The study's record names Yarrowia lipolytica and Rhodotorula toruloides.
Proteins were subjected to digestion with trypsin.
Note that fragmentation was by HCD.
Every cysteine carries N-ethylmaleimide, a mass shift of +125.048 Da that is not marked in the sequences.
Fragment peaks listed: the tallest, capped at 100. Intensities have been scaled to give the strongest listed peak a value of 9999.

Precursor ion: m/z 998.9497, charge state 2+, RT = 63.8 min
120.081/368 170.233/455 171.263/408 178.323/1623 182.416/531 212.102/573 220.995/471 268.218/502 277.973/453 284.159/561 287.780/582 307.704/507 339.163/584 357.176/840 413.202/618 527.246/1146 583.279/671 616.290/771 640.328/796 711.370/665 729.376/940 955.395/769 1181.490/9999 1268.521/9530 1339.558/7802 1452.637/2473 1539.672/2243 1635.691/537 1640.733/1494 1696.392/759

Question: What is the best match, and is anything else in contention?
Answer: LDQTSLASPECGSSWYK
ID confidence: 99%

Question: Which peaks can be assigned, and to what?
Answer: 339.163 -> b(3)-H2O, 357.176 -> b(3), 527.246 -> b(5)-H2O, 640.328 -> b(6)-H2O, 711.370 -> b(7)-H2O, 729.376 -> b(7), 955.395 -> y(7), 1181.490 -> y(9), 1268.521 -> y(10), 1339.558 -> y(11), 1452.637 -> y(12), 1539.672 -> y(13), 1640.733 -> y(14)

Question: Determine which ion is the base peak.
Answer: The ion at m/z 1181.490 is y(9), corresponding to the last 9 residues (PECGSSWYK), charge 1+.